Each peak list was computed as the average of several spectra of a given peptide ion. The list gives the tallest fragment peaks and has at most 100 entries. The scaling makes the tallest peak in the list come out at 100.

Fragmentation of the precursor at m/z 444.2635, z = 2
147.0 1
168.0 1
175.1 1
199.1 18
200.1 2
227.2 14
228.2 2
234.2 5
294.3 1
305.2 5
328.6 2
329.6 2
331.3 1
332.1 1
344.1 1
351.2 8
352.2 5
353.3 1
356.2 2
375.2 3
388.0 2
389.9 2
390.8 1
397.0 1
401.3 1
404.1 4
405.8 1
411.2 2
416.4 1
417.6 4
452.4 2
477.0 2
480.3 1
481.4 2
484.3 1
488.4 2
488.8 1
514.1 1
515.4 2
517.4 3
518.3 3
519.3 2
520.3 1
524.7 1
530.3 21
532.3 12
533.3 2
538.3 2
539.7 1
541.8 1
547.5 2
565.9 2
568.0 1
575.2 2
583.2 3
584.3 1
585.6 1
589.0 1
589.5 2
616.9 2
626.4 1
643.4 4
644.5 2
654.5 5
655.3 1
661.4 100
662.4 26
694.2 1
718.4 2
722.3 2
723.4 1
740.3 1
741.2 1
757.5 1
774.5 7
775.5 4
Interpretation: LLEQVASK
Confidence in the match: 99%
Theoretical neutral mass: 886.5124 Da; Intensity explained: 60%; Bond coverage: 5 of 7; Species: Schizosaccharomyces pombe; Order taken from the database: Q4-V5, S7-K8
Peaks accounted for: 234.2 y2, 305.2 y3, 532.3 y5, 661.4 y6, 774.5 y7, 227.2 b2, 654.5 b6, 643.4 y6-H2O, 199.1 a2, 533.3 y5 13C, 644.5 y6-H2O 13C, 662.4 y6 13C, 775.5 y7 13C

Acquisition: Species of origin: Schizosaccharomyces pombe. The peptide ions were fragmented by CID. MS2 resolution: low (0.5 m/z tolerance).